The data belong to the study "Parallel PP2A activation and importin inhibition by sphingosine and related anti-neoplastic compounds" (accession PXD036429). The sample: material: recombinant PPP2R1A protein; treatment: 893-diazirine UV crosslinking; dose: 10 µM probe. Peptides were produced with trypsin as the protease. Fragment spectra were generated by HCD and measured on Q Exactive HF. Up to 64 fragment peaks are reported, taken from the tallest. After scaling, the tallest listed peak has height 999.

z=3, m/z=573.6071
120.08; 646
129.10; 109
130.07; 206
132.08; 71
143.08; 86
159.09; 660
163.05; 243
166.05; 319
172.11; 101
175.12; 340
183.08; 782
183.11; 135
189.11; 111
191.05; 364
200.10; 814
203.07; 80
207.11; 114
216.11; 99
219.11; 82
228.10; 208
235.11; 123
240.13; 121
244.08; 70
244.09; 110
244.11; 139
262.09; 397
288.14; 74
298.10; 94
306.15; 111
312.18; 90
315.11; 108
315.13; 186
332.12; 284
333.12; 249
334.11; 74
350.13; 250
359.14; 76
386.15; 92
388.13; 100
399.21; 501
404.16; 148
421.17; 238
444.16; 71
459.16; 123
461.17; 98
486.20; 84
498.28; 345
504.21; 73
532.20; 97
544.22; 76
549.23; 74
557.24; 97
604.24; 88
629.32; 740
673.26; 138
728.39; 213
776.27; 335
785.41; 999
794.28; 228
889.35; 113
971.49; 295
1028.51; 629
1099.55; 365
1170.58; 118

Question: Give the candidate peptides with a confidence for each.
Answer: AQDSFAAGWGVMVSHR (99%)

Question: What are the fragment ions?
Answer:
y7	785.41
b2	200.10
b2-NH3	183.08
y5	629.32
immonium W	159.09
immonium F	120.08
y9	1028.51
y3	399.21
y10	1099.55
y4	498.28
y1	175.12
y8	971.49
internal DSF-H2O	332.12
internal DSF	350.13
internal DSFA	421.17
y6	728.39
b3	315.13
internal GW	244.11
internal SF	235.11
y11	1170.58
internal SF-CO	207.11
internal SFA	306.15
internal QD	244.09
a2	172.11
internal GW-CO	216.11
b5-NH3	532.20
b3-NH3	298.10
y2	312.18
internal AA	143.08
internal FA	219.11
internal DS	203.07
internal GVM	288.14
b5	549.23

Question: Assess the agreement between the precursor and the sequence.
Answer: Since the calculated m/z is 573.6071, the error works out to 0.0 ppm.